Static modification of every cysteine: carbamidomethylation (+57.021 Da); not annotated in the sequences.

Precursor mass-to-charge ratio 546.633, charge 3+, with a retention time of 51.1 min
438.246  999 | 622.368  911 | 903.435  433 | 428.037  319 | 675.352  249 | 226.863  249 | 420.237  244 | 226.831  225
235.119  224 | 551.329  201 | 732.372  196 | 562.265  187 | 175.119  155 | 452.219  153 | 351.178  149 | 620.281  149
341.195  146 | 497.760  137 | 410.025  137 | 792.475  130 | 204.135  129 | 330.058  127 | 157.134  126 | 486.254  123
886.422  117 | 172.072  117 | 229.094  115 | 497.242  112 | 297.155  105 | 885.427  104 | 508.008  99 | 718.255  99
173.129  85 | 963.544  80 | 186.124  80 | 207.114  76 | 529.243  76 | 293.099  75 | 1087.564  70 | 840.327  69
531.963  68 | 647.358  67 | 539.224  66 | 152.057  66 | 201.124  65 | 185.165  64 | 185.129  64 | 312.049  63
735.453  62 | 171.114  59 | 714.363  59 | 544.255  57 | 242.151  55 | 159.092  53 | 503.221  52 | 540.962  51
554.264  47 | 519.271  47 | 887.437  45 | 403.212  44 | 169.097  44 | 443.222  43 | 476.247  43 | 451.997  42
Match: KMGSTGIGNGIAIPHGK
Estimated confidence: near certain, 99%
Modifications: none
Calculated mass: 1636.8719 Da
Explained intensity: 62%
Bond coverage: 10 of 16
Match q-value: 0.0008
Species: Escherichia coli
Observed mass: 1636.877 Da
Order not fixed by the main ion series: K1-G6, G16-K17
Marked peaks:
mz,ion
204.135,y(2)
341.195,y(3)
438.246,y(4)
551.329,y(5)
622.368,y(6)
735.453,y(7)
792.475,y(8)
963.544,y(10)
562.265,b(6)
675.352,b(7)
732.372,b(8)
903.435,b(10)
452.219,b(10)^2
1087.564,b(12)
186.124,y(2)-H2O
420.237,y(4)-H2O
544.255,b(6)-H2O
714.363,b(8)-H2O
885.427,b(10)-H2O
886.422,b(10)-NH3
443.222,b(10)-H2O^2
647.358,a(7)
540.962,p-NH3^3
157.134,internal IA-CO
171.114,internal GI
172.072,internal GN
185.129,internal IA
229.094,internal GNG
235.119,internal PH
242.151,internal GIA

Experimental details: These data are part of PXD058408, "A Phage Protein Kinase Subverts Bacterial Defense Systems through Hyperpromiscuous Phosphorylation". Taxonomy: Escherichia coli. The sample: material: cells. The digestion used trypsin. How were the ions fragmented? By HCD.